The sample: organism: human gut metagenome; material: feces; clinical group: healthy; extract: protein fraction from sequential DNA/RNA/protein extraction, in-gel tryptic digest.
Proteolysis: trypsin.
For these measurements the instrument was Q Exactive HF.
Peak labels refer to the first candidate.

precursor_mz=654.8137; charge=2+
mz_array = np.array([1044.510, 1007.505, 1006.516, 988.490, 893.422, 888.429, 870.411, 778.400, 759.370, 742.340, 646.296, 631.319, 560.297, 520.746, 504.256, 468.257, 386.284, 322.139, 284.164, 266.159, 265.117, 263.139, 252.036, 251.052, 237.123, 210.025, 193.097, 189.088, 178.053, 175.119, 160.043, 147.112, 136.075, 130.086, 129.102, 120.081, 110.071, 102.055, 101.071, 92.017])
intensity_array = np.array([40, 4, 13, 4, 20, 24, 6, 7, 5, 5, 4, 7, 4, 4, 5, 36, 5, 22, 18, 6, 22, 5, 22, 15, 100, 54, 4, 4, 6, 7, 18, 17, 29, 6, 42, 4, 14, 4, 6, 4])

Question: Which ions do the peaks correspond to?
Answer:
y1 +K 147.11
y4 +PSH 468.26
y5 +Y 631.32
y6 +Q 759.37
y7 +E 888.43
y9 +GV 1044.51
b2 +TY 265.12
b3 +G 322.14
y1-H2O 129.10
y1-NH3 130.09
y2-H2O 266.16
y7-H2O 870.41
a2 237.12
prec-NH3(2+) 646.30
imm. Q 101.07
imm. E 102.06
imm. H 110.07
imm. Y 136.08

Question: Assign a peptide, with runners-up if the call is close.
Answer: TYGVEQYPSHK
Match confidence: 99%

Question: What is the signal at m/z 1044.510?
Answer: At m/z 1044.510: y9, corresponding to the last 9 residues (GVEQYPSHK), charge 1+.

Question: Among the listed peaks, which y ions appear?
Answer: y1, y4, y5, y6, y7 and y9.

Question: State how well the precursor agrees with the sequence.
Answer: Against the calculated m/z of 654.8146, the error is -1.4 ppm.